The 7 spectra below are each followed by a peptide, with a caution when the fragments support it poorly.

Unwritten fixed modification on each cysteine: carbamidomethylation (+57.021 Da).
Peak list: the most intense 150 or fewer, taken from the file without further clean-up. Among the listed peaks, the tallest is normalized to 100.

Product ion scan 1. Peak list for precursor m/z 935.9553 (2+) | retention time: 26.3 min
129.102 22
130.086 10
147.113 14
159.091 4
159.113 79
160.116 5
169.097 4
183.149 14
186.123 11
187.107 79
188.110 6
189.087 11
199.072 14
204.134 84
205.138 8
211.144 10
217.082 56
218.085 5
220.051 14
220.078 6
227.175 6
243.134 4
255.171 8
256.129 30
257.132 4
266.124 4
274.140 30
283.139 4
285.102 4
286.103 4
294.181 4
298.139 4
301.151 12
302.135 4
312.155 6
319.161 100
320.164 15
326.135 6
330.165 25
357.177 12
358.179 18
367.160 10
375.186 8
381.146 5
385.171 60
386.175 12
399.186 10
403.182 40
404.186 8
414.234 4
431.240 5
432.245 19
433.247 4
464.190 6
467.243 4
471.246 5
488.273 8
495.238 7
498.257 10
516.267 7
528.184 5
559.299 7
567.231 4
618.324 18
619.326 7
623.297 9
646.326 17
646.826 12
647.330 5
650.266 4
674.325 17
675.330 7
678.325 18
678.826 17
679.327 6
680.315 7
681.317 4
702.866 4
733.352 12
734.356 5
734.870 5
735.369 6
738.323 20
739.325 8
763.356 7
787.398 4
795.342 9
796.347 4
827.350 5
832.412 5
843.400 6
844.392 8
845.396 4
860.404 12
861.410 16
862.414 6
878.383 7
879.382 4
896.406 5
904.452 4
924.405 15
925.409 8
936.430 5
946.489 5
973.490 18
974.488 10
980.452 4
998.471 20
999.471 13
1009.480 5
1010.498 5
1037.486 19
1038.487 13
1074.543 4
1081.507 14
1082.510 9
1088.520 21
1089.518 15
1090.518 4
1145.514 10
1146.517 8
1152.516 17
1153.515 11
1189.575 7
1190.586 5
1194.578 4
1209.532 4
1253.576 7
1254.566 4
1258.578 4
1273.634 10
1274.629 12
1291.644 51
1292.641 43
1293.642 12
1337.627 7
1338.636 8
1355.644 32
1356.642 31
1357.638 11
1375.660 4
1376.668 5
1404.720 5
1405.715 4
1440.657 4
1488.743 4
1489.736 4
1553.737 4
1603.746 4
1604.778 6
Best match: no confident match
Precursor neutral mass: 1869.896 Da

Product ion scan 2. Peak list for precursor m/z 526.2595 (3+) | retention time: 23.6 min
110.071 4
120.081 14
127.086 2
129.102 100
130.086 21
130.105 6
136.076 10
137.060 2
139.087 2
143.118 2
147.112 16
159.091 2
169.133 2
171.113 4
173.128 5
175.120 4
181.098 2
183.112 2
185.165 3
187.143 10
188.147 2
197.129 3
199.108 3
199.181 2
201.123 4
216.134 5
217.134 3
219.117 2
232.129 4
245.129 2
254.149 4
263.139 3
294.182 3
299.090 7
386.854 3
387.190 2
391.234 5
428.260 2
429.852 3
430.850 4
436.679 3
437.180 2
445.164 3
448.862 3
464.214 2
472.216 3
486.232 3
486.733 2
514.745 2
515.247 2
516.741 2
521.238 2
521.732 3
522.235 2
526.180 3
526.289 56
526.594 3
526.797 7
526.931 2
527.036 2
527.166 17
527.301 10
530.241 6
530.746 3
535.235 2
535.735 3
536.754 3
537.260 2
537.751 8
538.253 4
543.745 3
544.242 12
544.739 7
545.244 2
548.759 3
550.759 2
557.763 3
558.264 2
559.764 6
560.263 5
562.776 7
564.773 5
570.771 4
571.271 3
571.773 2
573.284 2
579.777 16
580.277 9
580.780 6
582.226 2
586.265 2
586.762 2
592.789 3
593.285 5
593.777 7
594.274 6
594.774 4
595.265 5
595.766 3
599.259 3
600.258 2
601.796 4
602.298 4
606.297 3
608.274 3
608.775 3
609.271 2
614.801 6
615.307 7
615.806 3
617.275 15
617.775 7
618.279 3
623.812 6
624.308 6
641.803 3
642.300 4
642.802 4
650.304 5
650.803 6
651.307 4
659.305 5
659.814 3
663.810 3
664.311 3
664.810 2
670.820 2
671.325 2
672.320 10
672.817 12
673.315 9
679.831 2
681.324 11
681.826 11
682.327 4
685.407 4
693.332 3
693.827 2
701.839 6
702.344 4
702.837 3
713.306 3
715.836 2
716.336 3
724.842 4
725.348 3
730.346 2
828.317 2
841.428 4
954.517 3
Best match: unidentified
Precursor neutral mass: 1575.757 Da

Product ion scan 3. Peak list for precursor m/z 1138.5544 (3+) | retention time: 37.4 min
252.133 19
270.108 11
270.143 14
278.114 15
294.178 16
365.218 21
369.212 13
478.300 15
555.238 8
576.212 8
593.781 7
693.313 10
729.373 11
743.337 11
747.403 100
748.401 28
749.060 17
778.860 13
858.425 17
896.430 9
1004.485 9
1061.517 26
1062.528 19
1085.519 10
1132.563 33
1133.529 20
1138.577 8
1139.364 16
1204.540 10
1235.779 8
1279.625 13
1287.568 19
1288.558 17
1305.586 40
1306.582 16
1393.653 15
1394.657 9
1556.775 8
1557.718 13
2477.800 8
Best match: TGLGNESTATNSATPTAVALYNFAGEQPGDLAFK
Conf.: 90%
Precursor neutral mass: 3412.641 Da; Stretches of unproven order: T1-S12, P15-L20, E26-Q27, P28-D30, F33-K34
Fragment annotation: 294.18 y2, 365.22 y3, 478.30 y4, 747.40 y7, 1004.49 y9, 1061.52 y10, 1132.56 y11, 1279.63 y12, 1393.65 y13, 778.86 y14²⁺, 1133.53 b12, 1204.54 b13, 1305.59 b14, 858.43 y8-NH3, 555.24 b6-NH3, 1287.57 b14-H2O, 1557.72 b17-NH3, 252.13 internal-ATP-H2O, 270.11 internal-PGD, 270.14 internal-ATP, 278.11 internal-YN, 369.21 internal-PTAV, 748.40 y7 isotope, 1062.53 y10 isotope, 1306.58 b14 isotope, 1394.66 y13 isotope

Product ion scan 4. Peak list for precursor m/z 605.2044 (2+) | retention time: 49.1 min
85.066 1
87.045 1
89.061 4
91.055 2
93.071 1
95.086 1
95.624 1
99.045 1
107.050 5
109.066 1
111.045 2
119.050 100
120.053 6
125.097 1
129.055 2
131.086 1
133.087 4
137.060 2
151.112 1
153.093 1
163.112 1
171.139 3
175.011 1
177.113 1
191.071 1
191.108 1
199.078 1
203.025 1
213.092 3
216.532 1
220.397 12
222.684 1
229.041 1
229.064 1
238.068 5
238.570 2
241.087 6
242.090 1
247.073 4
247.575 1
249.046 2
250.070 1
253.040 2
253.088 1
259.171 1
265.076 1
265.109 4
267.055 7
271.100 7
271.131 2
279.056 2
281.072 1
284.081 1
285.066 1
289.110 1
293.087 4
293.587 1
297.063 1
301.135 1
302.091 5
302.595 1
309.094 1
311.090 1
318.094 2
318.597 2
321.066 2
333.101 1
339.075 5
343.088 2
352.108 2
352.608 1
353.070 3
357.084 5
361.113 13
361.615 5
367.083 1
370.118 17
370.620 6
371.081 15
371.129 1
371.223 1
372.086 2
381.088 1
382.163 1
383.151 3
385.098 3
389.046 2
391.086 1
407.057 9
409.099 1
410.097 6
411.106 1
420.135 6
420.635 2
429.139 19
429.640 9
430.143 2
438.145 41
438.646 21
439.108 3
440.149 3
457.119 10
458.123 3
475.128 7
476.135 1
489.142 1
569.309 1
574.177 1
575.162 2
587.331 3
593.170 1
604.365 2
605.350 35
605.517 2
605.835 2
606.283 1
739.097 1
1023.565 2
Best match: unknown
Precursor neutral mass: 1208.394 Da

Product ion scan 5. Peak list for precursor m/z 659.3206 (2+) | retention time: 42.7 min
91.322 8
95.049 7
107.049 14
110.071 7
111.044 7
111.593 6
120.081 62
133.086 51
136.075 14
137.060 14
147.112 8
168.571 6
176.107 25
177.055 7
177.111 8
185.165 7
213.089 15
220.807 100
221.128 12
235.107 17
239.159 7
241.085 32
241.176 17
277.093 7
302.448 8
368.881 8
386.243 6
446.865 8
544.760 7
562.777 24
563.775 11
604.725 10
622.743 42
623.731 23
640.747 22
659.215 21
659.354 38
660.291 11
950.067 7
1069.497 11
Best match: not identified
Precursor neutral mass: 1316.627 Da

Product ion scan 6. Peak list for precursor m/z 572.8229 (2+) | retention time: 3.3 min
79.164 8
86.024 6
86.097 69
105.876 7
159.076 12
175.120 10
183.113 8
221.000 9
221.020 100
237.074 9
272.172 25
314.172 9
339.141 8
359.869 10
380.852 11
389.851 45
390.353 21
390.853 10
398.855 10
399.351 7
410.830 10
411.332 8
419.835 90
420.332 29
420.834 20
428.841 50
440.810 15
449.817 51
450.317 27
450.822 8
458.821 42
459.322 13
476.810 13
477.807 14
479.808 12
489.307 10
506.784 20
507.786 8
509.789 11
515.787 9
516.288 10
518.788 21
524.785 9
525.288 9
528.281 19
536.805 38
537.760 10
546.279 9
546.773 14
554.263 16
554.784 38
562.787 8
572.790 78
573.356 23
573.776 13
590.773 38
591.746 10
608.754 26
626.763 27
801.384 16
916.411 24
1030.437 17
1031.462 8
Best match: unidentified
Precursor neutral mass: 1143.631 Da

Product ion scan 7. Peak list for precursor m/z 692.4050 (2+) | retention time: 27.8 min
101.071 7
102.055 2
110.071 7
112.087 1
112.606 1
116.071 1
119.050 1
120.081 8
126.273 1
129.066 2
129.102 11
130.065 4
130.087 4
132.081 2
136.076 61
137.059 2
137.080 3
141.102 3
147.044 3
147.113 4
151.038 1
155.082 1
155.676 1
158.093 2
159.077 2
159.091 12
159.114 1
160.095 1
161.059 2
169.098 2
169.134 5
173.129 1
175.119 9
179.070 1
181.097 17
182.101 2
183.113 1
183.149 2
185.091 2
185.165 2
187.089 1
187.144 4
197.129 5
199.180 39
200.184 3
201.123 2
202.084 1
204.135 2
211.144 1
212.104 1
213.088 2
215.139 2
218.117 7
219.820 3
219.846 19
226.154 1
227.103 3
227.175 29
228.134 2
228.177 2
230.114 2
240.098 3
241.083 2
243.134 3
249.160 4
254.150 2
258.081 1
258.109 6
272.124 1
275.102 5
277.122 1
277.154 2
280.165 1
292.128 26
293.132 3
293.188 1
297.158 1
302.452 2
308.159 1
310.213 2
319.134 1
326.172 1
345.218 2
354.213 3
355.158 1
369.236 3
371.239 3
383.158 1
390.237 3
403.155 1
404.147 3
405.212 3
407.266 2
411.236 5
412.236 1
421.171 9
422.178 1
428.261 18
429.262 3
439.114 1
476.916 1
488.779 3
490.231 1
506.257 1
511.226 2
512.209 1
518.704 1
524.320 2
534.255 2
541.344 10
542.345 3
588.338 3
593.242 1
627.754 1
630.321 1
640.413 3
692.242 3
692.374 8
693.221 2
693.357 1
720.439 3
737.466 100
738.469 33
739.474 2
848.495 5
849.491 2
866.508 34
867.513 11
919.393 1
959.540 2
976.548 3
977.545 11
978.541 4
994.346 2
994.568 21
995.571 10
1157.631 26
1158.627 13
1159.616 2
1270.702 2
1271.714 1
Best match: no peptide assigned
Precursor neutral mass: 1382.795 Da

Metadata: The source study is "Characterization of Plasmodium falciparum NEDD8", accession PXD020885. Biological source: Saccharomyces cerevisiae. Recorded for this sample: strain: BY4741; material: anti-HA immunoprecipitate of cell lysate; genotype: rub1 deletion expressing HA-tagged P. falciparum NEDD8; treatment: anti-HA immunoprecipitation; medium: YPD; extract: in-gel tryptic digest. The proteins underwent trypsin digestion. Acquisition: HCD on Q Exactive HF.